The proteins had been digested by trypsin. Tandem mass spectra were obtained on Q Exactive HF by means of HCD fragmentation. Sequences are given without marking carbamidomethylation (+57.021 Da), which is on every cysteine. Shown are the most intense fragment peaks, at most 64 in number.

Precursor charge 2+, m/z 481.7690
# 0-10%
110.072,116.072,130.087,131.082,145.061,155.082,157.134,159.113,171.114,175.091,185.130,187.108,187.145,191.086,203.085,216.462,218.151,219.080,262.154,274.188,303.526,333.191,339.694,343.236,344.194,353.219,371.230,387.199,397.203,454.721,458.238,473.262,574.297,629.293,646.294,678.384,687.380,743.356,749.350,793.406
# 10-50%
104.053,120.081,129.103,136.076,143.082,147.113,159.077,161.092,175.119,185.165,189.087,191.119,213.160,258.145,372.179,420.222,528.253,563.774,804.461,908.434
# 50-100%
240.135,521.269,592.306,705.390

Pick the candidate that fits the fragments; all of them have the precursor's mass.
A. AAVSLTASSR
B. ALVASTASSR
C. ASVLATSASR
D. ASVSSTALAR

Answer: C

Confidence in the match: near certain
Peak assignments: 131.08 a2 | 157.13 internal LA-CO | 159.08 b2 | 159.11 internal SV-CO | 161.09 internal TS-CO | 175.12 y1 | 185.13 internal LA | 185.17 internal VL-CO | 187.11 internal SV | 189.09 internal TS | 213.16 internal VL | 240.14 b3-H2O | 258.15 b3 | 262.15 y2 | 333.19 y3 | 343.24 a4 | 344.19 y7-H2O²⁺ | 353.22 b4-H2O | 371.23 b4 | 420.22 y4 | 521.27 y5 | 574.30 y6-H2O | 592.31 y6 | 687.38 y7-H2O | 705.39 y7 | 804.46 y8